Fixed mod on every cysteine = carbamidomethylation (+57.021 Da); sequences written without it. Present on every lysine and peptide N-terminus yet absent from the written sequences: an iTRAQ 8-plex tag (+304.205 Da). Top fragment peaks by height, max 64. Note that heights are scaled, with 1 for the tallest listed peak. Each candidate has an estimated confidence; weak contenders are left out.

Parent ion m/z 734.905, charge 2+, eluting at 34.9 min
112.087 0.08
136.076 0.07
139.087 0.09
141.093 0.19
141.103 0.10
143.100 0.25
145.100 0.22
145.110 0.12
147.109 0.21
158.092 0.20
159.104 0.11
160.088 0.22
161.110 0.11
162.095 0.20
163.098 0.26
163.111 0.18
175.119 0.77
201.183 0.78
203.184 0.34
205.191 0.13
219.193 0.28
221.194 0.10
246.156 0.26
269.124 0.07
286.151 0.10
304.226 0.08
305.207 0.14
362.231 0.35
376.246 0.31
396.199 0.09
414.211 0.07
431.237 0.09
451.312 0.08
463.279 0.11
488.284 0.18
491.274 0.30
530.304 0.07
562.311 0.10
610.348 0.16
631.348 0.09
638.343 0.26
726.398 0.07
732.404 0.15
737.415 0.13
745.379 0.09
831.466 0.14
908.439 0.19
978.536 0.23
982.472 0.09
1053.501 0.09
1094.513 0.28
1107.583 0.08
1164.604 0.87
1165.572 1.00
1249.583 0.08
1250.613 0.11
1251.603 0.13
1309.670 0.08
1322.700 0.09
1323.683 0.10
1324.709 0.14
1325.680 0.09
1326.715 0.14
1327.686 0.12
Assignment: GEFVTTVQQR
How sure: almost certain
PTMs: only the fixed ones; Molecular formula: C57[13C]7H105N18[15N]O20; Theoretical neutral mass: 1467.7988 Da; Intensity explained: 28%; Cleavages seen: 8 of 9; Precursor neutral mass: 1467.795 Da
What each peak is:
112.087 0.08 imm R-NH3
136.076 0.07 ?
139.087 0.09 ?
141.093 0.19 ?
141.103 0.10 ?
143.100 0.25 ?
145.100 0.22 ?
145.110 0.12 ?
147.109 0.21 ?
158.092 0.20 y1-NH3
159.104 0.11 ?
160.088 0.22 ?
161.110 0.11 ?
162.095 0.20 ?
163.098 0.26 ?
163.111 0.18 ?
175.119 0.77 y1
201.183 0.78 ?
203.184 0.34 ?
205.191 0.13 ?
219.193 0.28 ?
221.194 0.10 ?
246.156 0.26 ?
269.124 0.07 ?
286.151 0.10 y2-NH3
304.226 0.08 ?
305.207 0.14 ?
362.231 0.35 b1
376.246 0.31 ?
396.199 0.09 ?
414.211 0.07 y3-NH3
431.237 0.09 y3
451.312 0.08 ?
463.279 0.11 a2
488.284 0.18 ?
491.274 0.30 b2
530.304 0.07 y4
562.311 0.10 ?
610.348 0.16 a3
631.348 0.09 y5
638.343 0.26 b3
726.398 0.07 prec-NH3++
732.404 0.15 y6
737.415 0.13 b4
745.379 0.09 ?
831.466 0.14 y7
908.439 0.19 ?
978.536 0.23 y8
982.472 0.09 ?
1053.501 0.09 ?
1094.513 0.28 ?
1107.583 0.08 y9
1164.604 0.87 ?
1165.572 1.00 ?
1249.583 0.08 ?
1250.613 0.11 ?
1251.603 0.13 ?
1309.670 0.08 ?
1322.700 0.09 ?
1323.683 0.10 ?
1324.709 0.14 ?
1325.680 0.09 ?
1326.715 0.14 ?
1327.686 0.12 ?

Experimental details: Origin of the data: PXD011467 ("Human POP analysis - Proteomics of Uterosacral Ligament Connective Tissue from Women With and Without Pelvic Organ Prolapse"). Sample organism: Homo sapiens. Sample conditions: material: uterosacral ligament connective tissue. The proteins had been digested by trypsin. Acquisition was done on Q Exactive.